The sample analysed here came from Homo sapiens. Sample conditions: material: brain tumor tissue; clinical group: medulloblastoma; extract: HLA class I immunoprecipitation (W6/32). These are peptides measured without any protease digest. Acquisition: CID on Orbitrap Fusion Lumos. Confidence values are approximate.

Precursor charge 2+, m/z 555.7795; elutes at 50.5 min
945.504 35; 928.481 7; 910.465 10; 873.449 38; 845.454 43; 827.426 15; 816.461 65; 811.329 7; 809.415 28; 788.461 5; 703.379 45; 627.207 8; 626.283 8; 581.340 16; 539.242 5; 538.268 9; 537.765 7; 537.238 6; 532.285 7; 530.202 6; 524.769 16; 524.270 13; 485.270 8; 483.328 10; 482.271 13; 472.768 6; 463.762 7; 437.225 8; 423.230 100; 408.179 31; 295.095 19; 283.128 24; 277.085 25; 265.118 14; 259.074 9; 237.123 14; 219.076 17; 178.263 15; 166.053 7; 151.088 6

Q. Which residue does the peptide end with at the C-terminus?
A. The residue is methionine (M).

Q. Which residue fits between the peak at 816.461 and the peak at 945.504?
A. Peak-to-peak difference 129.043; matches glutamate (E), residue mass 129.043.

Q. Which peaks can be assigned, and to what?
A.
166.053	y1 +M(ox)
295.095	y2 +E
408.179	y3 +I
626.283	y5 +AF
485.270	b4
703.379	b6 +AF
816.461	b7 +I
945.504	b8 +E
277.085	y2-H2O
537.238	y4-H2O
928.481	b8-NH3
788.461	a7

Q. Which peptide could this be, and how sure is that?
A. KINEAFIEM(ox) (very high, 99%)

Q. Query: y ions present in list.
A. y1, y2, y3 and y5.

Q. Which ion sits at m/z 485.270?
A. The ion at m/z 485.270 is b4, corresponding to the first 4 residues (KINE), charge 1+.